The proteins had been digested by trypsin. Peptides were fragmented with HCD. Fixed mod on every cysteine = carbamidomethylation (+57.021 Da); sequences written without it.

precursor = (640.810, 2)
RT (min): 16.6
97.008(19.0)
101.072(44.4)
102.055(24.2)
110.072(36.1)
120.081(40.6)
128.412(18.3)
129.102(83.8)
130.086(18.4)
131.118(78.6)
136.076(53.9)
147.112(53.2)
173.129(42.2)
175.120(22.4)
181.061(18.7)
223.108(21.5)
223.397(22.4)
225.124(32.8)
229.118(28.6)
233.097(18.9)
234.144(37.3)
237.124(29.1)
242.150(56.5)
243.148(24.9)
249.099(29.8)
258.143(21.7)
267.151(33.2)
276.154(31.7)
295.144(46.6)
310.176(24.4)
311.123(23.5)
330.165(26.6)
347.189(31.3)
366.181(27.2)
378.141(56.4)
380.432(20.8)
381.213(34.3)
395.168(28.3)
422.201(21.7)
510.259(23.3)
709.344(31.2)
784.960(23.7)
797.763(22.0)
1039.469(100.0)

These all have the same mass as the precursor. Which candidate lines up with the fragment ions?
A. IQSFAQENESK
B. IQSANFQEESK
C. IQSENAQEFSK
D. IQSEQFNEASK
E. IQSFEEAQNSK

(C)

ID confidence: 0.99
Marked peaks: {"147.112": "y1", "234.144": "y2", "381.213": "y3", "510.259": "y4", "709.344": "y6", "1039.469": "y9", "242.150": "b2", "129.102": "y1-H2O", "130.086": "y1-NH3", "225.124": "b2-NH3", "101.072": "Imm-Q", "102.055": "Imm-E", "120.081": "Imm-F"}